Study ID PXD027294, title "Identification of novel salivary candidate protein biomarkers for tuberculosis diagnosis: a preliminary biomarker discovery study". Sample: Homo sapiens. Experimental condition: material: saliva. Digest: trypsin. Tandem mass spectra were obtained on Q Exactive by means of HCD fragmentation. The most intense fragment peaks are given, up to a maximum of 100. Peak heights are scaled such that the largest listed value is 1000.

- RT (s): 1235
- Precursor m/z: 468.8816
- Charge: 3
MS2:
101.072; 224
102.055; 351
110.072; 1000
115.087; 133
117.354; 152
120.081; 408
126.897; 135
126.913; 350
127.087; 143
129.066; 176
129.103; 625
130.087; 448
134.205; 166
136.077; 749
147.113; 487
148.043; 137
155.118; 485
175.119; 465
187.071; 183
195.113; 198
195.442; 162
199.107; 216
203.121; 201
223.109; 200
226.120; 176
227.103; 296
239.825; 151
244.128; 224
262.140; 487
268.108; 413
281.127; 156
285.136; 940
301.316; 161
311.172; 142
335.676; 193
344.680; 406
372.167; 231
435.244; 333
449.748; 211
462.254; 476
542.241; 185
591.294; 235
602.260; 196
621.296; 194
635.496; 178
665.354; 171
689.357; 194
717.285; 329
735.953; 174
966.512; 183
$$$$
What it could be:
* FHSTEDPETVDK, 99%
Molecular formula: C60H89N15O24
Precursor error: +1.8 ppm
Matched intensity: 51%
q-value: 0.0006
Protein's organism: Homo sapiens
Measured neutral mass: 1403.623 Da
Residues the ladder does not order: F1-H2, T4-E5, T9-V10
Ions assigned: 102.055: Imm-E | 110.072: Imm-H | 120.081: Imm-F | 129.103: y1-H2O | 130.087: y1-NH3 | 147.113: y1 | 199.107: internal-PE-CO | 227.103: internal-PE | 244.128: y2-H2O | 262.140: y2 | 285.136: b2 | 335.676: y6-H2O++ | 344.680: y6++ | 372.167: b3 | 462.254: y4 | 591.294: y5 | 602.260: b5 | 717.285: b6